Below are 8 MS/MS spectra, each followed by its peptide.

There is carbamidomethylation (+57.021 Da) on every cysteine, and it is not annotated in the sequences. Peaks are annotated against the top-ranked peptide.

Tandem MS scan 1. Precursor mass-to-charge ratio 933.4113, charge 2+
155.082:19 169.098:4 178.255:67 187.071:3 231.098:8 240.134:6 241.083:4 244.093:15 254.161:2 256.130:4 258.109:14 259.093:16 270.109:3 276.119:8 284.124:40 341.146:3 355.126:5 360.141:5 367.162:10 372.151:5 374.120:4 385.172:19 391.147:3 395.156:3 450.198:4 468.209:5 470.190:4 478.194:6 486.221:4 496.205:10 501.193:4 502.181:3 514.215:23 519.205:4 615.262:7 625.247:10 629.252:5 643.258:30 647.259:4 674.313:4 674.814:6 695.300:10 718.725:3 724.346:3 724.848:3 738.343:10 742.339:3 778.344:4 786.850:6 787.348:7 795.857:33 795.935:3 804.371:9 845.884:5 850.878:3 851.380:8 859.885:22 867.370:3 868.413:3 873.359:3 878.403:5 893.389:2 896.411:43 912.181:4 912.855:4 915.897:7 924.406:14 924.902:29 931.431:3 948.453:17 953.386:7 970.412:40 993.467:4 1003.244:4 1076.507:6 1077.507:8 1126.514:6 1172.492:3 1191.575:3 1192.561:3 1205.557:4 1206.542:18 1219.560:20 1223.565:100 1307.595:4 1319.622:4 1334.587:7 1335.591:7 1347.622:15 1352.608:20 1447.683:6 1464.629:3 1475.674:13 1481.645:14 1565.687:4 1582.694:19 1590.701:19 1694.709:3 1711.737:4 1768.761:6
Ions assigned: 155.082 b2, 187.071 int GE, 231.098 int ET, 244.093 int QD, 254.161 int PR, 256.130 a3, 258.109 y2-H2O, 259.093 y2-NH3, 276.119 y2, 284.124 b3, 360.141 int ETE, 367.162 b4-H2O, 372.151 int QQD, 374.120 y3-NH3, 385.172 b4, 391.147 y3, 486.221 a5, 496.205 b5-H2O, 501.193 y4-H2O, 502.181 y4-NH3, 514.215 b5, 519.205 y4, 615.262 a6, 625.247 b6-H2O, 629.252 y5-H2O, 643.258 b6, 647.259 y5, 674.313 b12++, 674.814 b12++ M+1, 695.300 int PPEQQD, 738.343 b13++, 786.850 b14-H2O++, 787.348 b14-NH3++, 795.857 b14++, 850.878 b15-H2O++, 851.380 b15-NH3++, 859.885 b15++, 868.413 a8, 873.359 y7, 878.403 b8-H2O, 896.411 b8, 924.406 p-H2O++, 924.902 p-NH3++, 953.386 y8-NH3, 970.412 y8, 993.467 b9, 1126.514 y9, 1205.557 y10-H2O, 1206.542 y10-NH3, 1219.560 b11, 1223.565 y10, 1319.622 a12, 1334.587 y11-H2O, 1335.591 y11-NH3, 1347.622 b12, 1352.608 y11, 1447.683 a13, 1464.629 y12-NH3, 1475.674 b13, 1481.645 y12, 1582.694 y13, 1590.701 b14, 1694.709 y14-NH3, 1711.737 y14, 1768.761 y15
Assignment: PGETEEPRPPEQQDQE
Posterior probability: 0.99
PTMs: none; Elemental formula: C76H116N22O33; Precursor error: +0.3 ppm; Residues the ladder does not order: P10-E11

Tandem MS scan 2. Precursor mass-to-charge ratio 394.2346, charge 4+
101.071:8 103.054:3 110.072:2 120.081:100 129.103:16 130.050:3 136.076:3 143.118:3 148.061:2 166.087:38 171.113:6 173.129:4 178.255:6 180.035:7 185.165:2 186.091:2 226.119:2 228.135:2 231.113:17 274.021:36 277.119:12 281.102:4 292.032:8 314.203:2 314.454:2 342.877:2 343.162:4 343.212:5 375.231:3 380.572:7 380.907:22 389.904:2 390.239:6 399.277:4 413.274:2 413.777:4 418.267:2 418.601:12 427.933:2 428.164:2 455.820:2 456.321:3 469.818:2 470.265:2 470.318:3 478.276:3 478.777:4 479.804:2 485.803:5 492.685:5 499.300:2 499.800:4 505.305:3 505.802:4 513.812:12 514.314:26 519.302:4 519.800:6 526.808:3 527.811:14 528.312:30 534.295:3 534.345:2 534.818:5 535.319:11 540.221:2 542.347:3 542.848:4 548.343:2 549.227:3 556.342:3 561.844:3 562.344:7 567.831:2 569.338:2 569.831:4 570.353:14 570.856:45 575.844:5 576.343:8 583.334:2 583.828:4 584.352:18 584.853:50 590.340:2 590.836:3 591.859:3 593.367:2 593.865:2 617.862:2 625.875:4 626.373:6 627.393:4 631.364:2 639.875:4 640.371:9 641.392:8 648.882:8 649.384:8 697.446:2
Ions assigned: 101.071 imm(Q), 120.081 imm(F), 143.118 a2, 166.087 y1, 171.113 b2, 228.135 b3, 277.119 y2-NH3, 343.162 b4, 389.904 b11+++, 470.318 int KRKG, 534.818 b10++, 575.844 b11-NH3++, 584.352 b11++
Assignment: LGGDKKRKGQVIQF
Posterior probability: 0.90
PTMs: none; Elemental formula: C70H120N22O19; Precursor error: -0.5 ppm; Residues the ladder does not order: L1-G2, K5-Q10, I12-Q13

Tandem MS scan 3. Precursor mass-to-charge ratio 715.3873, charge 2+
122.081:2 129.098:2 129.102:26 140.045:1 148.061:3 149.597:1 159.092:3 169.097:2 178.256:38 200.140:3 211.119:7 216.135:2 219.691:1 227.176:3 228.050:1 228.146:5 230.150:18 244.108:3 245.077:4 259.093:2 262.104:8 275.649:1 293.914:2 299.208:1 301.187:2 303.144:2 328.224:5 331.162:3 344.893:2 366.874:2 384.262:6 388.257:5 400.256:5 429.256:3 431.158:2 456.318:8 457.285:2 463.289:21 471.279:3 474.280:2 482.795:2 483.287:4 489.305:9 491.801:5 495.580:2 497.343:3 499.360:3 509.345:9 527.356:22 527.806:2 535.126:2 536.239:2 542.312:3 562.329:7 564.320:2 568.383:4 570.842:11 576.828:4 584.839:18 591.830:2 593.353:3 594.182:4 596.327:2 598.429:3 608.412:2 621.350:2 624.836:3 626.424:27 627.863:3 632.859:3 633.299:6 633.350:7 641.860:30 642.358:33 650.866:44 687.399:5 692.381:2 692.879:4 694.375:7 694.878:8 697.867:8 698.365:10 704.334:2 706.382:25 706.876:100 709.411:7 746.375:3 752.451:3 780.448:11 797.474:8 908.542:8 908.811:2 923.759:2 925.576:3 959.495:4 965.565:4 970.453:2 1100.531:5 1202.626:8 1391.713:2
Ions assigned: 148.061 y1, 159.092 imm(W), 200.140 int AK, 211.119 b2-NH3, 228.146 b2, 244.108 int GW, 245.077 y2-NH3, 262.104 y2, 384.262 int ALAK, 431.158 y3-NH3, 463.289 b9++, 471.279 b4, 482.795 b10-H2O++, 483.287 b10-NH3++, 491.801 b10++, 542.312 b5, 584.839 b11++, 596.327 b6-NH3, 632.859 b12-H2O++, 633.299 y5, 633.350 b12-NH3++, 641.860 b12++, 642.358 b12++ M+1, 704.334 y6, 706.382 p-H2O++, 706.876 p-NH3++, 709.411 b7-NH3, 780.448 b8-NH3, 797.474 b8, 908.542 b9-NH3, 925.576 b9, 959.495 y9, 965.565 b10-NH3, 1202.626 y11
Assignment: ARSRAALAKGWNE
Posterior probability: 0.99
PTMs: none; Elemental formula: C61H100N22O18; Precursor error: +1.0 ppm; Residues the ladder does not order: A1-R2, S3-R4, A6-L7

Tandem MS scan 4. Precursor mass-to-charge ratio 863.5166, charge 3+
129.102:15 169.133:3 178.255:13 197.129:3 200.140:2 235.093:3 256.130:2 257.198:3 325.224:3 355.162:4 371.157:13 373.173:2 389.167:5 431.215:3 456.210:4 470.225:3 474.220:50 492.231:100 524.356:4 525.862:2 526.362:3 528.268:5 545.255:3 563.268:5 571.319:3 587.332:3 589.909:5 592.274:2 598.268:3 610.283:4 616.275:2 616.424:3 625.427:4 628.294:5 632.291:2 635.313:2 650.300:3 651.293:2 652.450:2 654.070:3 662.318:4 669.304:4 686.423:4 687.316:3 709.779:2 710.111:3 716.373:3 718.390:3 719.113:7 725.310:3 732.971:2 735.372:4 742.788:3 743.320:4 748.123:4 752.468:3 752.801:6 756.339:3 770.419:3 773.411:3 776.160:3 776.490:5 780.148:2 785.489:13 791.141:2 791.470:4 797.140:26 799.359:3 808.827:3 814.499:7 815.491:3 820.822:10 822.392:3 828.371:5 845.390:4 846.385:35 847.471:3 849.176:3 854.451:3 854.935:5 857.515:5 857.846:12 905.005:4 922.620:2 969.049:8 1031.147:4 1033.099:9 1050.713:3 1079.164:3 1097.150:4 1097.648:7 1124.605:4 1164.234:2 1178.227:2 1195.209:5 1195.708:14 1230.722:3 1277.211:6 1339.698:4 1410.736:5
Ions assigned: 200.140 b2, 235.093 y2, 431.215 y4, 524.356 b5, 525.862 b10++, 526.362 b10++ M+1, 528.268 y5, 589.909 b11++, 616.424 b12-H2O++, 625.427 b12++, 652.450 b6, 732.971 b15++, 797.140 y24+++, 820.822 y25+++, 857.515 p-H2O+++, 857.846 p-NH3+++, 905.005 y19++, 922.620 b9, 969.049 y20++, 1031.147 b21++, 1033.099 y21++, 1050.713 b10, 1097.150 y22++, 1097.648 y22++ M+1, 1124.605 y11, 1195.209 y24++, 1195.708 y24++ M+1, 1230.722 y25++, 1339.698 y14, 1410.736 y15
Assignment: KAPVKKKAAKKAGGTPRKASGPPVSE
Posterior probability: 0.99
PTMs: none; Elemental formula: C114H202N36O32; Precursor error: -0.2 ppm; Residues the ladder does not order: P3-V4, G13-T15, P16-G21, P23-V24, S25-E26

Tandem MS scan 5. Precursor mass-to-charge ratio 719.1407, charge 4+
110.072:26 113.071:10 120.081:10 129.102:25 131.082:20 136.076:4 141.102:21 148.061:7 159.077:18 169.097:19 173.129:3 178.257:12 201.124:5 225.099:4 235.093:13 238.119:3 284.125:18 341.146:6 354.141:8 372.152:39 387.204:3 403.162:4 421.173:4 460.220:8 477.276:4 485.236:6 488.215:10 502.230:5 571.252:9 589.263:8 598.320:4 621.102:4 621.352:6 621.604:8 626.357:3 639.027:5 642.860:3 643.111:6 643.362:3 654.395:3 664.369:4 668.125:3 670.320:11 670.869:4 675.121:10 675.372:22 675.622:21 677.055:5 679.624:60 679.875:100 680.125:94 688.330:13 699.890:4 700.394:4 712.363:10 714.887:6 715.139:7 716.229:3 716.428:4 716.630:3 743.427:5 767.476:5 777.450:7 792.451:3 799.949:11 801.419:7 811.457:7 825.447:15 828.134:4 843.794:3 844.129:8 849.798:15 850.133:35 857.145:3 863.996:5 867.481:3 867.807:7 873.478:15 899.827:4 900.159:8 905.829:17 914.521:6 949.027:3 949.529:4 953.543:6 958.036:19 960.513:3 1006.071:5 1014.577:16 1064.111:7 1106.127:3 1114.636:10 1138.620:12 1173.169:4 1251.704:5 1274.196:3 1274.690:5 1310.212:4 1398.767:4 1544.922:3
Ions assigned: 110.072 imm(H), 120.081 imm(F), 131.082 a2, 148.061 y1, 159.077 b2, 235.093 y2, 238.119 b3-H2O, 284.125 int PAD, 341.146 int PADG, 354.141 y3-H2O, 372.152 y3, 421.173 int DGFT, 477.276 y8++, 485.236 y4, 488.215 int PADGF, 589.263 int PADGFT, 598.320 y5, 626.357 y11++, 639.027 y17+++, 679.624 y25++++, 679.875 y25++++ M+1, 680.125 y25++++ M+2, 699.890 y12++, 700.394 y12++ M+1, 712.363 y6, 714.887 p-NH3++++, 715.139 p-NH3++++ M+1, 743.427 y20+++, 792.451 y21+++, 799.949 y14++, 811.457 y22+++, 825.447 y7, 849.798 y23+++, 850.133 y23+++ M+1, 863.996 y15++, 873.478 y24+++, 905.829 y25+++, 914.521 y16++, 949.027 y17-H2O++, 949.529 y17-NH3++, 953.543 y8, 958.036 y17++, 1006.071 y18-NH3++, 1014.577 y18++, 1064.111 y19++, 1106.127 y20-NH3++, 1114.636 y20++, 1138.620 y10, 1251.704 y11, 1274.196 y23++, 1274.690 y23++ M+1, 1398.767 y12
Assignment: GTPADGFTVLSTKSLFLGQKLNLIHSE
Posterior probability: 0.99
PTMs: none; Elemental formula: C130H209N33O40; Precursor error: +0.1 ppm; Residues the ladder does not order: G1-T2, S14-L15, G18-Q19

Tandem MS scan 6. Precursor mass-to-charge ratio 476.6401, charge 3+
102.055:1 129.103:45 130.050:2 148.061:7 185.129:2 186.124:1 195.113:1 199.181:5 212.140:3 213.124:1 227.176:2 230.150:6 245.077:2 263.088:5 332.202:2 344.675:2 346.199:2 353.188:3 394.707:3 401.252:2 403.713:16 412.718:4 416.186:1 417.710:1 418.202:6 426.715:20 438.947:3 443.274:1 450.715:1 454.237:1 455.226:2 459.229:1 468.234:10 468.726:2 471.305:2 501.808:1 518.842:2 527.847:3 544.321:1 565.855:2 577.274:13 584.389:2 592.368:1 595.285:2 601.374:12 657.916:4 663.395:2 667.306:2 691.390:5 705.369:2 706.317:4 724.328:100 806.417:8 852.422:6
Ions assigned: 102.055 imm(E), 130.050 y1-H2O, 148.061 y1, 199.181 a2, 227.176 b2, 401.252 y11+++, 438.947 y12+++, 501.808 y9++, 565.855 y10++, 584.389 b11++, 592.368 y11-H2O++, 601.374 y11++, 657.916 y12++
Assignment: LLAKKRGSKGKLE
Posterior probability: 0.90
PTMs: none; Elemental formula: C63H118N20O17; Precursor error: +0.1 ppm; Residues the ladder does not order: K5-K11

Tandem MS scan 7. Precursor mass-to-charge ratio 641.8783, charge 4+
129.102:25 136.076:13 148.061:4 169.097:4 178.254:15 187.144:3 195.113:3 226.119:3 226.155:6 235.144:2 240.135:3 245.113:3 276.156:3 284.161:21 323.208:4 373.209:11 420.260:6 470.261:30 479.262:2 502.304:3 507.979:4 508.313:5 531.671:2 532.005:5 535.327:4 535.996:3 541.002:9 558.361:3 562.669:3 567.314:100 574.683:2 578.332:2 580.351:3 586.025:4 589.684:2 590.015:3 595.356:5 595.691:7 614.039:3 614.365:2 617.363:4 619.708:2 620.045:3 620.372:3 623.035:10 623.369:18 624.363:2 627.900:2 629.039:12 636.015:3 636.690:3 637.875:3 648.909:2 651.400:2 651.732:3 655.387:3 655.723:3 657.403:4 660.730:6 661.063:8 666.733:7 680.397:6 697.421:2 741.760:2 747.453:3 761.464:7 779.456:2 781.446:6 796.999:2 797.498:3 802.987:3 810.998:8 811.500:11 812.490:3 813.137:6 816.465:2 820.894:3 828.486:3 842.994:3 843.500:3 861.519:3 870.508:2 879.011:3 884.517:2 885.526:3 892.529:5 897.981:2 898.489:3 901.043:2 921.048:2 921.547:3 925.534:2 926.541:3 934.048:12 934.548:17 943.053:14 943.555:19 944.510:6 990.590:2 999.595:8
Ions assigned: 136.076 imm(Y), 148.061 y1, 169.097 int AP, 195.113 int PP, 226.119 int PQ, 226.155 int PK, 276.156 y2, 284.161 y5++, 323.208 int PPK, 373.209 y3, 420.260 int PPPK, 470.261 y4, 507.979 b14+++, 508.313 b14+++ M+1, 541.002 b15+++, 558.361 b5, 567.314 y5, 595.356 b16+++, 595.691 b16+++ M+1, 629.039 b17+++, 648.909 b12++, 666.733 b18+++, 680.397 y6, 761.464 b14++, 781.446 y7, 810.998 b15++, 811.500 b15++ M+1, 892.529 b16++, 934.048 b17-H2O++, 934.548 b17-NH3++, 943.053 b17++, 943.555 b17++ M+1, 944.510 y8, 990.590 b18-H2O++, 999.595 b18++
Assignment: KTISKTKGRPKAPQVYTIPPPKE
Posterior probability: 0.99
PTMs: none; Elemental formula: C117H198N32O32; Precursor error: -0.3 ppm; Residues the ladder does not order: K1-K5, T6-A12, P13-Q14

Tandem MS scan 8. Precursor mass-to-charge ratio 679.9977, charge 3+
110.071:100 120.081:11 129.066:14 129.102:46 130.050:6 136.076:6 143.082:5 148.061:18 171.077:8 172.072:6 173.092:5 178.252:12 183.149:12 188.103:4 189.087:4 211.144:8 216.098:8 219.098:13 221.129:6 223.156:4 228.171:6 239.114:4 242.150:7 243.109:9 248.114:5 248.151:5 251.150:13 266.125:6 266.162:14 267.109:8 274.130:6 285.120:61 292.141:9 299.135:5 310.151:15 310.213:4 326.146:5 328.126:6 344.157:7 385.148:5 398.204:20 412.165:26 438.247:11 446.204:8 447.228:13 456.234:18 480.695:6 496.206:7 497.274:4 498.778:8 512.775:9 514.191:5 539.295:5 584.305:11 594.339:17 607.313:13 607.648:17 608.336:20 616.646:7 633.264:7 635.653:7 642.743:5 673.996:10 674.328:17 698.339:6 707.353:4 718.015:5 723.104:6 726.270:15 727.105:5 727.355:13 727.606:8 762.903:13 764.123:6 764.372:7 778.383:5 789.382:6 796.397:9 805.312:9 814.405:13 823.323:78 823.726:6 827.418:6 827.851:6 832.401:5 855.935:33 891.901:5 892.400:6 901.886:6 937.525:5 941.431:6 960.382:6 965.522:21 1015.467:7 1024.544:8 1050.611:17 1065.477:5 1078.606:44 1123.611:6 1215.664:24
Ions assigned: 110.071 imm(H), 120.081 imm(F), 136.076 imm(Y), 328.126 y3, 385.148 y4, 412.165 y8++, 480.695 y9++, 496.206 int PPDEG, 514.191 y5, 608.336 b10++, 633.264 int PPDEGH, 673.996 p-H2O+++, 674.328 p-NH3+++, 726.270 y7, 762.903 b13++, 805.312 y8-H2O, 823.323 y8, 827.418 b14++, 855.935 b15++, 937.525 a8, 960.382 y9, 965.522 b8, 1050.611 a9, 1078.606 b9, 1215.664 b10
Assignment: LYRSLFGQLHPPDEGHGD
Posterior probability: 0.90
PTMs: none; Elemental formula: C91H132N26O28; Precursor error: +0.4 ppm; Residues the ladder does not order: L1-Q8, P12-D13, H16-D18

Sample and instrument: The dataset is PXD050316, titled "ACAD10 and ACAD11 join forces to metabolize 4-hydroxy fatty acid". This one is from Homo sapiens. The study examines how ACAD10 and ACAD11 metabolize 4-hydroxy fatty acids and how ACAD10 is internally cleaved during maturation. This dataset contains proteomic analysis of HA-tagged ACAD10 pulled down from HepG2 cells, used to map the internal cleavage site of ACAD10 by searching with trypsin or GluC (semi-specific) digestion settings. HA/SBP-tagged ACAD10 affinity-purified from HepG2 lysate with anti-HA or streptavidin beads; S-Trap digestion with trypsin/LysC; nano-LC reversed-phase C18 gradient; Orbitrap Fusion Lumos DDA with HCD, Orbitrap MS1/MS2; Proteome Discoverer Sequest search. Experimental condition: material: cell lysate affinity pull-down; extract: anti-HA pull-down. Digested with Glu-C. Instrument used: Orbitrap Fusion Lumos. Fragmentation used: HCD.